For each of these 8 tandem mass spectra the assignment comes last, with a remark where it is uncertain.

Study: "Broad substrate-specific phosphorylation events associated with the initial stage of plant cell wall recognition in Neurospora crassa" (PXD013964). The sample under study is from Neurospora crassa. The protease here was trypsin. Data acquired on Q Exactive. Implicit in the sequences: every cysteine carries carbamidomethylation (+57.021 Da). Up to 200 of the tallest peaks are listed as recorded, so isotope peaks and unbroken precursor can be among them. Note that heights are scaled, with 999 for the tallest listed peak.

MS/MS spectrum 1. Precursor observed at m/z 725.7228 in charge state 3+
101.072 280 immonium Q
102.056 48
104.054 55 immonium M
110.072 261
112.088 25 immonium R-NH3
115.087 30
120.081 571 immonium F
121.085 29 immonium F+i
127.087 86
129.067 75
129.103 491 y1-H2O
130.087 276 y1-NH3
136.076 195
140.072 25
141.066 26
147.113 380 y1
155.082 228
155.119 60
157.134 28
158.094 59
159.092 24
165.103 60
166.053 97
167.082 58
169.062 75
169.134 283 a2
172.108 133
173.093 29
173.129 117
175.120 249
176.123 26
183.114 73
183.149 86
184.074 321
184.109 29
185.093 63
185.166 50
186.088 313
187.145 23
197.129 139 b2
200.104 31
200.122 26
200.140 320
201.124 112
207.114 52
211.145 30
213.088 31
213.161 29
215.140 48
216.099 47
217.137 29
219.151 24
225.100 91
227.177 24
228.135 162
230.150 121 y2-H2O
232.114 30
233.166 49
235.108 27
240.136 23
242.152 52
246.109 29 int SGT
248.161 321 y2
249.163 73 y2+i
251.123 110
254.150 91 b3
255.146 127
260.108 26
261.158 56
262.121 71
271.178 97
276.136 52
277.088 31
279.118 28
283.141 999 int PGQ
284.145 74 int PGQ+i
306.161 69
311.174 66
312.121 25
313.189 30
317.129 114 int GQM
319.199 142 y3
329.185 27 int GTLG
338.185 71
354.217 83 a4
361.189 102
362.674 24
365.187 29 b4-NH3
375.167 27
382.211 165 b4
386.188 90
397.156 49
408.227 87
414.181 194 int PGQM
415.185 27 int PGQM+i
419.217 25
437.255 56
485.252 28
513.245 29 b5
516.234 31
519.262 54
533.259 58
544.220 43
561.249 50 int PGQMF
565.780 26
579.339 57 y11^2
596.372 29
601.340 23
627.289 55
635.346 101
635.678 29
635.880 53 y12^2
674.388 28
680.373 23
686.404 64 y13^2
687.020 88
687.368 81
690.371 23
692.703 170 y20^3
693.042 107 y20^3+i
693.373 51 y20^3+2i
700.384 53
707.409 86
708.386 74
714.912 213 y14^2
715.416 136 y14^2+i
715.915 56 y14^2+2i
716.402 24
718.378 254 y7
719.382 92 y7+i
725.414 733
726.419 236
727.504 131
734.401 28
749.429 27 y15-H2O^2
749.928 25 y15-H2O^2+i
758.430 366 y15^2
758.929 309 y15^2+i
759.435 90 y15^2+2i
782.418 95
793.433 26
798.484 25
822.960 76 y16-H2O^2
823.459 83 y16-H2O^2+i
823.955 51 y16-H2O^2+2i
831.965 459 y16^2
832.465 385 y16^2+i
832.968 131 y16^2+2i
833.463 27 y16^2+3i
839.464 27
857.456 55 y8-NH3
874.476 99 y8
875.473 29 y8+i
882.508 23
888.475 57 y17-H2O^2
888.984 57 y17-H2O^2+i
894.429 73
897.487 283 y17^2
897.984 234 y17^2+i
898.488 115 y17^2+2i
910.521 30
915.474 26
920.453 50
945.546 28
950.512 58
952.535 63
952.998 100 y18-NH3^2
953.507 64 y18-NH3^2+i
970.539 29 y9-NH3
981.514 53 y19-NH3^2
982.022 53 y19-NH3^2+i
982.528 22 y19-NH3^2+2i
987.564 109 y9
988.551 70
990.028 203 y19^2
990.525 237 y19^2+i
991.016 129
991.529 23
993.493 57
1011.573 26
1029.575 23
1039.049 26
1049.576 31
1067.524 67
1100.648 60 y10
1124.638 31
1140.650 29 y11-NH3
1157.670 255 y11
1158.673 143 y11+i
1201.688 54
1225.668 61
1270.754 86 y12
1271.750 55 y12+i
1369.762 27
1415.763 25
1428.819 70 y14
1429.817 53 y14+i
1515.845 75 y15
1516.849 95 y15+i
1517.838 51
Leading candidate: VPGQMFSGTLGLLRPSSQATK
Assignment confidence: 99%
Next best: none

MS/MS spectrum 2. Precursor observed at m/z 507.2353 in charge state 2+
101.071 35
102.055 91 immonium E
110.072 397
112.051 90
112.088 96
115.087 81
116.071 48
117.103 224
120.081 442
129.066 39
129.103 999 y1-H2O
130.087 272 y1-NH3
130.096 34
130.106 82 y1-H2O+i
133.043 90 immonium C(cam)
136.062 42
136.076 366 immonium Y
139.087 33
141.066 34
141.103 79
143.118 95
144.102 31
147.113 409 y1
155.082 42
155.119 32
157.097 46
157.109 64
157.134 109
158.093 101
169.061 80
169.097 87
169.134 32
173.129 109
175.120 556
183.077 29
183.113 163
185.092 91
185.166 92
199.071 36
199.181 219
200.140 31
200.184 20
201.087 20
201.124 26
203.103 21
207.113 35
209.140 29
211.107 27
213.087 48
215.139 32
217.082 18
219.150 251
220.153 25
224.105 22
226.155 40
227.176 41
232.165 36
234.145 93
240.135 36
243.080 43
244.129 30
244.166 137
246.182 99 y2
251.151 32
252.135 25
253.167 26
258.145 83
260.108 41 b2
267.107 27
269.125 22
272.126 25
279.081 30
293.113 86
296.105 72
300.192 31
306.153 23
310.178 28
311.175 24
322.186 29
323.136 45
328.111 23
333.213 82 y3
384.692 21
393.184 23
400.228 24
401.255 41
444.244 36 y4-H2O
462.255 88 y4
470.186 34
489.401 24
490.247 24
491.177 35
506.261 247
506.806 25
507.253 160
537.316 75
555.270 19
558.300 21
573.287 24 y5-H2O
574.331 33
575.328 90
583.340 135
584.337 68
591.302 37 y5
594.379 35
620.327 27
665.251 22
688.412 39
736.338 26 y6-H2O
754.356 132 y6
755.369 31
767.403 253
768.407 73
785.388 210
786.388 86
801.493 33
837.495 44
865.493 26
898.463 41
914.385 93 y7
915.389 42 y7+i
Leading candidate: VCYEESVK
Assignment confidence: 99%
Next best: none

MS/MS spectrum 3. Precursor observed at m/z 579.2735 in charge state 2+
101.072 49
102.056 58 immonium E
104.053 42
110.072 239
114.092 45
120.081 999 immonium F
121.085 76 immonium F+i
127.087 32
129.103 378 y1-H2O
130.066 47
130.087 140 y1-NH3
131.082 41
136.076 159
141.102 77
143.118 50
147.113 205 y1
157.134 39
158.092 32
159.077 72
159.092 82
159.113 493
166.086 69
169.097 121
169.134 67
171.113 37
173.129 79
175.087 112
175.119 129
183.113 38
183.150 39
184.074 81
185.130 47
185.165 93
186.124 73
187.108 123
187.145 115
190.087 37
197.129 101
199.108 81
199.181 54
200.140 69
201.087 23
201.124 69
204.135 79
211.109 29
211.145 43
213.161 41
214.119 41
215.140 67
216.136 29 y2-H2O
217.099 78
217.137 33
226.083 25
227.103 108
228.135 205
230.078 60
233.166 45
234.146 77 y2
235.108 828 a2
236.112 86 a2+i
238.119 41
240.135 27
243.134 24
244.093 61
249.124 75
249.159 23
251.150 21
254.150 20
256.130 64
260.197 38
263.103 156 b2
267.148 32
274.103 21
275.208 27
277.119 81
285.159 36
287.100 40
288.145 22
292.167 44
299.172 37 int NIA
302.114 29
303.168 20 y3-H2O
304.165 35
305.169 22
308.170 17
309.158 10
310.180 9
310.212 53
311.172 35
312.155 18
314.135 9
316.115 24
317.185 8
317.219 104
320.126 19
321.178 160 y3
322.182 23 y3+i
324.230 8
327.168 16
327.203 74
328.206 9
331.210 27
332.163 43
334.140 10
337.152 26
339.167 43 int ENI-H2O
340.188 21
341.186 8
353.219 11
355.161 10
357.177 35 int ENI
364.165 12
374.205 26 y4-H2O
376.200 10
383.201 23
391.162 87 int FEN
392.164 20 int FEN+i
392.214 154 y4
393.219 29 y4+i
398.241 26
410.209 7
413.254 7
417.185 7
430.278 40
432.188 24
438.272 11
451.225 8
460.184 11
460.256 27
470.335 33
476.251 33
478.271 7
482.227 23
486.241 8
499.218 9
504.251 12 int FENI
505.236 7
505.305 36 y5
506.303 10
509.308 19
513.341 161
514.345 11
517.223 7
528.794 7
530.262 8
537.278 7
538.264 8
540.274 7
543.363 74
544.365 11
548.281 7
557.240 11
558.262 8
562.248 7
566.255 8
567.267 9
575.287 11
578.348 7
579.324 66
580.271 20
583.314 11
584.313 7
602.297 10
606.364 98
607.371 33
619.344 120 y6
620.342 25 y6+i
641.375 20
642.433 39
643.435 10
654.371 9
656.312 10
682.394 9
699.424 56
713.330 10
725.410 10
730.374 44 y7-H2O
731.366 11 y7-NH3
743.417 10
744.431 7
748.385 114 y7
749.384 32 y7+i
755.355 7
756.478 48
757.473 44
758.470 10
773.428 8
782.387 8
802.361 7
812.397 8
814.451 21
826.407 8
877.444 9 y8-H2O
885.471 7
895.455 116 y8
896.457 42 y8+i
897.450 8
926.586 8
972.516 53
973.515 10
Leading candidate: DFFENIASSK
Assignment confidence: 90%
Next best: none

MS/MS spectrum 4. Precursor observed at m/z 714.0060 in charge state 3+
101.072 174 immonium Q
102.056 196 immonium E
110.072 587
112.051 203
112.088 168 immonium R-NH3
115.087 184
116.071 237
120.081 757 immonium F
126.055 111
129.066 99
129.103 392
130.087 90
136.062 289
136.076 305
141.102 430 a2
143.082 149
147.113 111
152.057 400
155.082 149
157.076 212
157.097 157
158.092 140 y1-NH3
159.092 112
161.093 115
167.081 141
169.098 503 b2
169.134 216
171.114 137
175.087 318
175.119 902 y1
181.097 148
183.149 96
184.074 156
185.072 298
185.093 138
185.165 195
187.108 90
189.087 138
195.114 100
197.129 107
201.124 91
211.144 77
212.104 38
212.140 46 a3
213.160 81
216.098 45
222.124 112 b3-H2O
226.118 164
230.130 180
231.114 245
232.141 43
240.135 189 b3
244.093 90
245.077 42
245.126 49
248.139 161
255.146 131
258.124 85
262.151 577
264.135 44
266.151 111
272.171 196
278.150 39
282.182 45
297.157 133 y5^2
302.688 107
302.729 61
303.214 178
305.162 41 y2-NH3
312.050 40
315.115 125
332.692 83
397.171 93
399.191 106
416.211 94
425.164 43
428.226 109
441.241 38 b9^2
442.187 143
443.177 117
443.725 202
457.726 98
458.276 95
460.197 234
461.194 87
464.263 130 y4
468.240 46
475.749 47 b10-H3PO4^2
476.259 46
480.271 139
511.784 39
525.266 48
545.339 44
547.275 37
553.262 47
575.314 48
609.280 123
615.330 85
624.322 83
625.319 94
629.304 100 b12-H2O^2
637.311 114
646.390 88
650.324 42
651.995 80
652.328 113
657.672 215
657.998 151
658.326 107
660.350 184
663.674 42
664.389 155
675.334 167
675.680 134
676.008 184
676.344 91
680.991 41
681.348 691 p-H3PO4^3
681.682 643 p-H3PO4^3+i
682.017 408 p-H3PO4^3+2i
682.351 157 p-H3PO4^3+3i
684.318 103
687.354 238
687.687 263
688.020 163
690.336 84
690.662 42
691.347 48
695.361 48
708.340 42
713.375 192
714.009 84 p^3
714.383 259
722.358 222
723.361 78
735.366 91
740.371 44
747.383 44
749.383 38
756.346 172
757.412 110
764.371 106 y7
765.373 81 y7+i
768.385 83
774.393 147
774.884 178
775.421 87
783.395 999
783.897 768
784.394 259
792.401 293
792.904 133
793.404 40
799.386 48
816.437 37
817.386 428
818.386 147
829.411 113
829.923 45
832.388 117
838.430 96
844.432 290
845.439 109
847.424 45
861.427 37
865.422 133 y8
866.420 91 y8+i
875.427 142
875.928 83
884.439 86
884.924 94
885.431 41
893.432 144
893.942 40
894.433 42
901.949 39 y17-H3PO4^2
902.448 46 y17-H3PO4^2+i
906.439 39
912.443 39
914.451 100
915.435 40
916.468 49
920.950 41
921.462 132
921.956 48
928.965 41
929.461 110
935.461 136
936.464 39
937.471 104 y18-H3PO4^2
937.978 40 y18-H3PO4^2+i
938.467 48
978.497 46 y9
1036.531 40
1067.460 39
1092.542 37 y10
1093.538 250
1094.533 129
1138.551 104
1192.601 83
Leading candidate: APAQGSGRRS(+79.97)NLTGNEAAFR
Assignment confidence: 45%
Next best: APAQGS(+79.97)GRRSNLTGNEAAFR - 40%; none of these - 15%

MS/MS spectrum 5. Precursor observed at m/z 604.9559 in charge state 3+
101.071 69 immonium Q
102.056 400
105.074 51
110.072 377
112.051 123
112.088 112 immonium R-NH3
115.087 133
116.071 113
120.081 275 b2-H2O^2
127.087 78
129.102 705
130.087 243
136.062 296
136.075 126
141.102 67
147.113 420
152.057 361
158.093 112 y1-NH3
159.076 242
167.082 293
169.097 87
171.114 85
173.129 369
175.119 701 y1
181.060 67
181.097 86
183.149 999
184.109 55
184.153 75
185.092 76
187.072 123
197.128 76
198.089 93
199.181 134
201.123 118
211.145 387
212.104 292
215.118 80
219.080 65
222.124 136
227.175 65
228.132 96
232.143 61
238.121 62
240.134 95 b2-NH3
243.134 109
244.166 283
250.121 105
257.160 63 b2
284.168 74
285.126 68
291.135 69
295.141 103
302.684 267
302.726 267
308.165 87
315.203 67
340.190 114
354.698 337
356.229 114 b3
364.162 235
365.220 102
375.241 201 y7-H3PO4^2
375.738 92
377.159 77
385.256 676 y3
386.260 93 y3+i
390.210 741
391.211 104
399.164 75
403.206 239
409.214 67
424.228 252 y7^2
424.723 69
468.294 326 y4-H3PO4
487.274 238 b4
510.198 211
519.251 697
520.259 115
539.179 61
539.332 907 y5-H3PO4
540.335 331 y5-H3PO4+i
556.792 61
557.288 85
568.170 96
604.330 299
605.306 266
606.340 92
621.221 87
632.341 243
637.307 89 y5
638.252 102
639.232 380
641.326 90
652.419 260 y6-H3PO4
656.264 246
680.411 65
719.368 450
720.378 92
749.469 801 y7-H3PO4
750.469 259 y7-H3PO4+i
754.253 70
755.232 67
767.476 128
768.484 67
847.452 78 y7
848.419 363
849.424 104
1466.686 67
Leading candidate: KQVMST(+79.97)PNPLAT(+79.97)PLR
Assignment confidence: 65%
Next best: KQVMS(+79.97)TPNPLAT(+79.97)PLR - 35%

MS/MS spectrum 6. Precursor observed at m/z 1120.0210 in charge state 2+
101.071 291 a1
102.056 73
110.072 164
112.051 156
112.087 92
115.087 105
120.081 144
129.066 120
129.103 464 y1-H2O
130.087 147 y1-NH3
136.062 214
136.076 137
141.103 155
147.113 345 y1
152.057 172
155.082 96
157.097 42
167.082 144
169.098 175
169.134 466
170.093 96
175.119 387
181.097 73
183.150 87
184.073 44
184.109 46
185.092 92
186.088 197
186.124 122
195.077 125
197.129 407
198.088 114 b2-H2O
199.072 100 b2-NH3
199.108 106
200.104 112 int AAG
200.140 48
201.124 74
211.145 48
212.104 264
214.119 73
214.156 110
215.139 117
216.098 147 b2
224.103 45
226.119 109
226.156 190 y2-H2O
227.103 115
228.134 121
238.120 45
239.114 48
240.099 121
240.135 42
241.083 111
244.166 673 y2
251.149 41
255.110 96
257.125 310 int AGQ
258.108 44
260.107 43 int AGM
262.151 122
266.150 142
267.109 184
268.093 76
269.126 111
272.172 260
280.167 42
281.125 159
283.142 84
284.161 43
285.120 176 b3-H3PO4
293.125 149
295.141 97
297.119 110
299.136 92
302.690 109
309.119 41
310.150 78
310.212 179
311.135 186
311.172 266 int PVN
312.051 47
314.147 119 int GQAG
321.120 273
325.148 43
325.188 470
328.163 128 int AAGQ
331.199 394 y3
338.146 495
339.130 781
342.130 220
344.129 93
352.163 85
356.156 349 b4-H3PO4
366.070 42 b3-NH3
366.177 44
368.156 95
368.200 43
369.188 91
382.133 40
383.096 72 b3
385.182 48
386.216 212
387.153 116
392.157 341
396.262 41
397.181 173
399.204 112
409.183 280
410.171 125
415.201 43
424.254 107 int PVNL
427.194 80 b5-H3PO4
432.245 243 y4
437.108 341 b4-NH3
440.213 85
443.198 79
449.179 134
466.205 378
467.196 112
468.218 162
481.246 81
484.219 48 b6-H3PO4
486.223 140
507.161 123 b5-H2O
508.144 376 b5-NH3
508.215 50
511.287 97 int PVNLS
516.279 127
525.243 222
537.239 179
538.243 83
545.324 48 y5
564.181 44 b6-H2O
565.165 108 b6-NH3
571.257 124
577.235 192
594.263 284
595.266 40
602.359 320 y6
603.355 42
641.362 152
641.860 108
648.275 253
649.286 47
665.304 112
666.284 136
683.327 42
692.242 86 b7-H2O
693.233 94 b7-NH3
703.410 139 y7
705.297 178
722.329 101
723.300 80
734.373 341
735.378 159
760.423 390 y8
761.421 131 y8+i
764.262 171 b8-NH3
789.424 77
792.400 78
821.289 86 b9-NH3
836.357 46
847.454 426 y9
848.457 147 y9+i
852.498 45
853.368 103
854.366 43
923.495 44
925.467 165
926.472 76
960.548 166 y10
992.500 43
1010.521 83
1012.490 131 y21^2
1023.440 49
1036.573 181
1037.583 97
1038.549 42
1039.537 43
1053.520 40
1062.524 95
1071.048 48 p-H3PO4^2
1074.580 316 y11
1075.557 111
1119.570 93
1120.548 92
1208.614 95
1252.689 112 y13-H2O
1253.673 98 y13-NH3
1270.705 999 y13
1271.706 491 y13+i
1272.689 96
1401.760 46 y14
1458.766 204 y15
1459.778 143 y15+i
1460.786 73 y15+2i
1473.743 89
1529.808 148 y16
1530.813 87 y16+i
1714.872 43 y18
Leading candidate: QSS(+79.97)AAGQAGMPVNLSGTGLTSPK
Assignment confidence: 85%
Next best: QS(+79.97)SAAGQAGMPVNLSGTGLTSPK - 15%

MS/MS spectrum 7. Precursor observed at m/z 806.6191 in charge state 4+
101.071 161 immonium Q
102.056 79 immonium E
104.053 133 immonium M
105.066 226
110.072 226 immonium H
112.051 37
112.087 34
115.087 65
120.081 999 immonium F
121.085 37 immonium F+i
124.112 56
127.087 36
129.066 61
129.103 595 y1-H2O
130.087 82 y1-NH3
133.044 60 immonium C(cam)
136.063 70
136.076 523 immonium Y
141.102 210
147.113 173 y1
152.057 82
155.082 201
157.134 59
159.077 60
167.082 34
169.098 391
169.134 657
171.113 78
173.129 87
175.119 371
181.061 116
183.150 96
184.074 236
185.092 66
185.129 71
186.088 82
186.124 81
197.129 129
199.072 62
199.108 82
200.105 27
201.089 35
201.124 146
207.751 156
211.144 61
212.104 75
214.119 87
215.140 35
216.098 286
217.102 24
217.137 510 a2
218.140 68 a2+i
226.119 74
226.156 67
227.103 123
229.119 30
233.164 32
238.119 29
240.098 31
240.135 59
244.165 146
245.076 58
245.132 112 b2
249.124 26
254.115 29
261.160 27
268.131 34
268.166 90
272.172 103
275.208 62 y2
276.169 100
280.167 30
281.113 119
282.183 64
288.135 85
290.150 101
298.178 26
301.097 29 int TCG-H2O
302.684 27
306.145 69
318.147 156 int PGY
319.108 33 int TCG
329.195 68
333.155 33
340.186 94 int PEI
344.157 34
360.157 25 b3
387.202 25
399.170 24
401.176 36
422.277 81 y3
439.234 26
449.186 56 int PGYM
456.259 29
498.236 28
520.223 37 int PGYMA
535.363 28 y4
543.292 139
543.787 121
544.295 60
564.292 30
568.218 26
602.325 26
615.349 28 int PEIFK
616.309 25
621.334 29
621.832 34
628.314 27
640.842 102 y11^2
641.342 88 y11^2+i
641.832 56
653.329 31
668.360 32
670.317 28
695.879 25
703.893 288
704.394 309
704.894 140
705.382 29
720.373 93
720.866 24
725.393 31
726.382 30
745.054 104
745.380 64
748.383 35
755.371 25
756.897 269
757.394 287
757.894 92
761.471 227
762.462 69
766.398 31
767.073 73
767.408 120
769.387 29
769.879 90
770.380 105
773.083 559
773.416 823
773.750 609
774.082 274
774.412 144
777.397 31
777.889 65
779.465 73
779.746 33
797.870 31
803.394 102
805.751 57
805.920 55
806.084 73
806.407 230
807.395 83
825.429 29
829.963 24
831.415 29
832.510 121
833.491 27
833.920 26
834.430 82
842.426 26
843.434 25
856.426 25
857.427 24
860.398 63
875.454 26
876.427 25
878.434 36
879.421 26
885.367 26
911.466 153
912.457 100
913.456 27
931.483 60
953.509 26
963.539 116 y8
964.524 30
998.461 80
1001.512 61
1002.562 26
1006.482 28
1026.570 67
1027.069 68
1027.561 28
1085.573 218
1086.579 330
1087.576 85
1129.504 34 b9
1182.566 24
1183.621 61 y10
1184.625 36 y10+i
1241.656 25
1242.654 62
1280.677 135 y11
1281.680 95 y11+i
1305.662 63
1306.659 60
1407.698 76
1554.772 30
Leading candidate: IMDEEQFHVLTTTCGT(+79.97)PGYMAPEIFKK
Assignment confidence: 30%
Next best: IMDEEQFHVLT(+79.97)TTCGTPGYMAPEIFKK - 25%; IMDEEQFHVLTT(+79.97)TCGTPGYMAPEIFKK - 20%; IMDEEQFHVLTTT(+79.97)CGTPGYMAPEIFKK - 15%

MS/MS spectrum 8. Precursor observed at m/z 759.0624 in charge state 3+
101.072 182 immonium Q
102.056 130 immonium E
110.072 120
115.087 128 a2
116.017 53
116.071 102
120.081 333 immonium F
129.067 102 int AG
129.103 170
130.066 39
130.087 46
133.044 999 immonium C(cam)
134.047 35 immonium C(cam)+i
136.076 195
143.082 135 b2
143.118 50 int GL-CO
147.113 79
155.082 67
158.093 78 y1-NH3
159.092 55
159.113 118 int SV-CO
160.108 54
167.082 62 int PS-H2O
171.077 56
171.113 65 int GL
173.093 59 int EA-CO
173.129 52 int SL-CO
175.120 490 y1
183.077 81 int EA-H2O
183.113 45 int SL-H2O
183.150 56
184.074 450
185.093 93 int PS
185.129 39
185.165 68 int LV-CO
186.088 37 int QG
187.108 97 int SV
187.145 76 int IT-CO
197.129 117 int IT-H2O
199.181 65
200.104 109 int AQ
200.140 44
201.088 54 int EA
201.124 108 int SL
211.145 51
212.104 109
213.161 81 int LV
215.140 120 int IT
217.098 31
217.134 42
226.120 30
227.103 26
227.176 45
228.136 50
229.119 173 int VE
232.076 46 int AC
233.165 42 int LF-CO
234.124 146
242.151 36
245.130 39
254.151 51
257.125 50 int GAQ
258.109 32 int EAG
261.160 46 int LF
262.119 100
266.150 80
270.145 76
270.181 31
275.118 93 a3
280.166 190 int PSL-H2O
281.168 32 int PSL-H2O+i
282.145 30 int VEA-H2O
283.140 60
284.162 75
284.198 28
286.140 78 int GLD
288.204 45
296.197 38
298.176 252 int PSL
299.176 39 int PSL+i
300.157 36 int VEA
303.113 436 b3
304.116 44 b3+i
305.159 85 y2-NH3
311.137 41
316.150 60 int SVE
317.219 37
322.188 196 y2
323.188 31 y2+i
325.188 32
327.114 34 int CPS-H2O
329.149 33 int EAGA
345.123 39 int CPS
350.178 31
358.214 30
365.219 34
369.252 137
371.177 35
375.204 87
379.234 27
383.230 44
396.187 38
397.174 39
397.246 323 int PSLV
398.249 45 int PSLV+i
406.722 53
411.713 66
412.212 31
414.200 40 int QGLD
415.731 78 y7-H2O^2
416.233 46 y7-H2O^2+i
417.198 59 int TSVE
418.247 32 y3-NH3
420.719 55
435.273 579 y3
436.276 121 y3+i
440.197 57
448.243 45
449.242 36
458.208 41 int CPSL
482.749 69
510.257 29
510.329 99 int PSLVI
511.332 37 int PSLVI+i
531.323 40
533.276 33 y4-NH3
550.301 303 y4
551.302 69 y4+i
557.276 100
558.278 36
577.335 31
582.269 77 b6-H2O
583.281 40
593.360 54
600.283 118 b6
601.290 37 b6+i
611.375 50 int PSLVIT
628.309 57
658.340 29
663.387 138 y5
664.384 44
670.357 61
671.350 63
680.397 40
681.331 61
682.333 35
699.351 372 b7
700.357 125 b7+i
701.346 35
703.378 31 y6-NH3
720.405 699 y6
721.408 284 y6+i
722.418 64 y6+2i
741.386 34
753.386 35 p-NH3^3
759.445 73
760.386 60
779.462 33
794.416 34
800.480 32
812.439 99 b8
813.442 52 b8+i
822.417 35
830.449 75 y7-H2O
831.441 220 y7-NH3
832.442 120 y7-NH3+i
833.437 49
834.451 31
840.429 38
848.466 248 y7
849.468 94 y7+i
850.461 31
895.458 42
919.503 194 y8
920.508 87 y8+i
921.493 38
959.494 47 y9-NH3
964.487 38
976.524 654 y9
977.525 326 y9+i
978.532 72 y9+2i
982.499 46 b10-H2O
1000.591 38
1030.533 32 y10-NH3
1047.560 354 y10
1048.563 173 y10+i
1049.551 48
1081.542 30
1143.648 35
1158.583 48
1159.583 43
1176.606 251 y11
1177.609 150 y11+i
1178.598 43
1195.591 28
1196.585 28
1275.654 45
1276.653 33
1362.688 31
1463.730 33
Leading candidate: AACPSLVITSVEAGAQGLDLFR
Assignment confidence: 99%
Next best: none